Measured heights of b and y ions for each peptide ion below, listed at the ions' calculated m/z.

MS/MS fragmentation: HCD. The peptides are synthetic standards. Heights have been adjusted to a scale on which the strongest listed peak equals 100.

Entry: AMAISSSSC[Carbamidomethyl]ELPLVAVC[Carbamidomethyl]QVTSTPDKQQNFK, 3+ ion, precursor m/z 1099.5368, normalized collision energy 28
147.113	1	y1
203.085	40	b2
274.122	100	b3
294.181	3	y2
387.206	22	b4
408.224	4	y3
474.238	11	b5
536.283	3	y4
561.270	5	b6
647.325	4	y11²⁺
648.302	3	b7
664.341	4	y5
735.334	3	b8
792.436	10	y6
840.904	4	y14²⁺
890.438	4	y15²⁺
925.957	13	y16²⁺
975.491	4	y17²⁺
1004.516	22	y8
1024.407	4	b10
1032.033	3	y18²⁺
1080.560	67	y19²⁺
1105.564	7	y9
1137.102	13	y20²⁺
1192.596	8	y10
1201.623	10	y21²⁺
1281.638	14	y22²⁺
1293.643	11	y11
1317.135	3	b25²⁺
1325.154	13	y23²⁺
1368.670	15	y24²⁺
1392.712	3	y12
1412.186	14	y25²⁺
1455.702	27	y26²⁺
1520.770	2	y13
1680.801	5	y14
1779.869	3	y15
1850.906	5	y16

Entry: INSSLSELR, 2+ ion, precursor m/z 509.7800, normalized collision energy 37
175.119	27	y1
228.134	29	b2
288.203	47	y2
315.166	6	b3
417.246	6	y3
504.278	47	y4
617.362	43	y5
704.394	37	y6
791.426	100	y7
905.469	65	y8

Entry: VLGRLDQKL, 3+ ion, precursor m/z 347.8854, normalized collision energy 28
132.102	21	y1
213.160	9	b2
260.197	23	y2
388.255	11	y3
415.248	100	y7²⁺
471.790	73	y8²⁺
503.282	2	y4
654.393	5	b6
829.489	13	y7

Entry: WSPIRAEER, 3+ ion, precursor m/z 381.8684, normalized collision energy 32
175.119	67	y1
274.119	3	b2
304.162	22	y2
330.675	15	y5²⁺
387.217	27	y6²⁺
433.204	6	y3
435.743	100	y7²⁺
479.259	86	y8²⁺
484.255	7	b4
504.241	23	y4
773.426	12	y6

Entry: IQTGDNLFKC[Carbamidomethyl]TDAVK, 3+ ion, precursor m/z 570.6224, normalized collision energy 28
147.113	5	y1
242.150	16	b2
246.181	2	y2
317.218	4	y3
343.198	1	b3
411.213	1	y7²⁺
432.245	1	y4
484.747	1	y8²⁺
515.246	1	b5
533.293	1	y5
541.289	1	y9²⁺
598.311	6	y10²⁺
629.289	1	b6
639.811	1	b11²⁺
655.824	2	y11²⁺
684.335	12	y12²⁺
693.324	5	y6
697.324	1	b12²⁺
732.843	1	b13²⁺
734.859	100	y13²⁺
742.373	1	b7
782.377	1	b14²⁺
798.888	18	y14²⁺
821.419	4	y7
968.487	4	y8
1081.571	1	y9
1195.614	1	y10
1310.641	1	y11
1367.662	1	y12

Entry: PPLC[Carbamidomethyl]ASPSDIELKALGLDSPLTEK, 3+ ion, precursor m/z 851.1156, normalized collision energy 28
147.113	16	y1
195.113	6	b2
276.155	13	y2
308.197	8	b3
377.203	17	y3
468.228	3	b4
539.265	10	b5
587.340	22	y5
626.297	17	b6
636.364	31	y12²⁺
674.372	32	y6
692.906	27	y13²⁺
740.379	95	b14²⁺
757.427	5	y14²⁺
789.399	24	y7
796.921	54	b15²⁺
813.969	18	y15²⁺
825.432	9	b16²⁺
881.974	8	b17²⁺
902.483	14	y8
925.408	48	b9
939.487	15	b18²⁺
959.504	100	y9
983.004	9	b19²⁺
1007.041	6	y19²⁺
1038.492	19	b10
1042.560	6	y20²⁺
1072.589	48	y10
1143.626	60	y11
1167.535	45	b11
1227.643	5	y23²⁺
1271.721	14	y12
1280.619	43	b12

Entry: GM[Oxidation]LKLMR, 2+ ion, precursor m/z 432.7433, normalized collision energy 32
175.119	29	y1
205.064	47	b2
274.173	11	y4²⁺
280.167	1	b5²⁺
306.159	23	y2
318.148	5	b3
330.715	27	y5²⁺
404.233	13	y6²⁺
419.243	94	y3
547.338	100	y4
559.327	4	b5
660.423	92	y5
690.368	1	b6

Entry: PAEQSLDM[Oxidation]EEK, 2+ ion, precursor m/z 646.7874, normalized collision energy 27
147.113	21	y1
169.097	100	b2
276.155	24	y2
298.140	70	b3
405.198	7	y3
426.198	47	b4
434.192	2	y7²⁺
498.221	4	y8²⁺
513.230	16	b5
552.233	37	y4
562.742	8	y9²⁺
598.261	3	y10²⁺
626.314	9	b6
667.260	43	y5
741.341	24	b7
780.344	29	y6
867.376	81	y7
888.377	3	b8
995.435	39	y8
1017.419	12	b9
1124.478	74	y9
1146.462	10	b10
1195.515	49	y10

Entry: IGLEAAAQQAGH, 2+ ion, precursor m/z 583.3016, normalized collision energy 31
156.077	39	y1
171.113	38	b2
213.098	18	y2
284.135	23	y3
284.197	28	b3
306.148	1	y6²⁺
341.667	1	y7²⁺
377.186	3	y8²⁺
412.194	17	y4
413.239	17	b4
441.707	4	y9²⁺
484.277	7	b5
498.249	8	y10²⁺
526.760	2	y11²⁺
540.253	18	y5
555.314	6	b6
611.290	69	y6
626.351	3	b7
682.327	81	y7
753.364	100	y8
754.409	3	b8
882.406	56	y9
953.505	1	b10
995.490	8	y10
1010.527	1	b11
1052.512	36	y11

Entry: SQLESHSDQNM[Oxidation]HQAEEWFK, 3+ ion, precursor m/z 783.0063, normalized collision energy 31
147.113	25	y1
216.098	100	b2
294.181	30	y2
329.182	29	b3
458.225	3	b4
480.261	19	y3
537.754	9	y8²⁺
545.257	3	b5
609.303	11	y4
611.271	3	y9²⁺
682.315	8	b6
705.789	6	b12²⁺
732.322	4	y11²⁺
738.346	17	y5
769.818	11	b13²⁺
805.337	4	b14²⁺
809.383	27	y6
833.352	12	y13²⁺
884.374	16	b8
901.881	13	y14²⁺
934.379	24	b16²⁺
937.441	18	y7
945.397	23	y15²⁺
1009.919	14	y16²⁺
1027.419	10	b17²⁺
1066.461	24	y17²⁺
1074.500	12	y8
1273.511	3	b11